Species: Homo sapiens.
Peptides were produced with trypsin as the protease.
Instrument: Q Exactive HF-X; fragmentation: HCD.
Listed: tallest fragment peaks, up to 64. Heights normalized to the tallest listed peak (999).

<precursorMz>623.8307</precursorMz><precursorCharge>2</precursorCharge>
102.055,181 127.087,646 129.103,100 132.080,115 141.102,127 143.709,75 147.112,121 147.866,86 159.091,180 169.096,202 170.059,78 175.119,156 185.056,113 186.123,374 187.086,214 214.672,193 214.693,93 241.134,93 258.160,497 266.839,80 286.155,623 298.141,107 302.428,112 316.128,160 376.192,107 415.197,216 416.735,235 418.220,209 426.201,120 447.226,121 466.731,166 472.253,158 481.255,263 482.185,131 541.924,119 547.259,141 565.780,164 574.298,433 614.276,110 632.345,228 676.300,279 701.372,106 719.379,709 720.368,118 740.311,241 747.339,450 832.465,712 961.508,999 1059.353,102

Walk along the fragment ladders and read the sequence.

Charge 2+ and m/z 623.8307 put the neutral mass of the precursor at 1245.647 Da.

Starting from water plus a proton (19.018), the y series reads from the C-terminus:
y1 175.119: +156.101 = R
y3 376.192: +201.073 = a gap (could be N + S, in either order)
y4 447.226: +71.034 = A
y5 632.345: +185.119 = K(+57.02)
y6 719.379: +87.034 = S
y7 832.465: +113.086 = L/I
y8 961.508: +129.043 = E
Last y ion to whole peptide (MH+): 285.15 = a gap (could be E + R, or V + W, in either order)

b series, N-terminal end first, starting from the mass of a proton (1.007):
b2 286.155: +285.148 = a gap (could be E + R, or V + W, in either order)
b3 415.197: +129.042 = E

These steps get as far as [gap 285.148]ELSK(+57.02)A[gap 201.073]R, leaving the gaps open. L stands for leucine or isoleucine, which have the same mass.

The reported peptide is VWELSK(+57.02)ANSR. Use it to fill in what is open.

The gap of 285.148 is VW, calculated 285.148.
The gap of 201.073 is NS, calculated 201.075.
The whole peptide comes to 1245.647 Da, against 1245.647 measured.

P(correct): 90%
Identified fragments: immonium E = 102.055 | immonium W = 159.091 | y1 = 175.119 | a2 = 258.160 | b2 = 286.155 | internal WE = 316.128 | y3 = 376.192 | b3 = 415.197 | y7^2 = 416.735 | y4 = 447.226 | y8-H2O^2 = 472.253 | y8^2 = 481.255 | y9-NH3^2 = 565.780 | y9^2 = 574.298 | y5 = 632.345 | y6-H2O = 701.372 | y6 = 719.379 | y7 = 832.465 | y8 = 961.508